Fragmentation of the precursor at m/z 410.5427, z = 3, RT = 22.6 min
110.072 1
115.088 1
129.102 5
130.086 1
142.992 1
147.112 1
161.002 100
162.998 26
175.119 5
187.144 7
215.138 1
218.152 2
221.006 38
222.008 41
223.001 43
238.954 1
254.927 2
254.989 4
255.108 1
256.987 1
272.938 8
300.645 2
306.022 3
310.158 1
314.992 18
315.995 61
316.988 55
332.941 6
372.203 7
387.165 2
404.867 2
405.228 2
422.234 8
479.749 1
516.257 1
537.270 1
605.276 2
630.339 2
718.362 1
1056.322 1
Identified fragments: 175.119 is y1, 405.228 is y3, 630.339 is y5, 422.234 is y7^2, 479.749 is y8^2, 372.203 is y9^3, 387.165 is b3, 300.645 is b5^2, 516.257 is y4-NH3, 255.108 is b2-NH3, 404.867 is parent-NH3^3
Ranked matches: {"DRDGRPQVMR": "probable, 90%"}
Mods: none; Calculated mass: 1228.6095 Da; Precursor mass error: -2.6 ppm; Intensity explained: 7%; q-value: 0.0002; Taxon: Homo sapiens; Measured neutral mass: 1228.606 Da

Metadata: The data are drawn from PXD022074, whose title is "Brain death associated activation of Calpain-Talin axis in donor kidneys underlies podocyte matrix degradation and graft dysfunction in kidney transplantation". organism=Homo sapiens. Recorded for this sample: run type: fraction series; material: kidney cortex biopsy, pooled; fraction: gel slice 03. The digestion used trypsin. Data were collected on Q Exactive HF.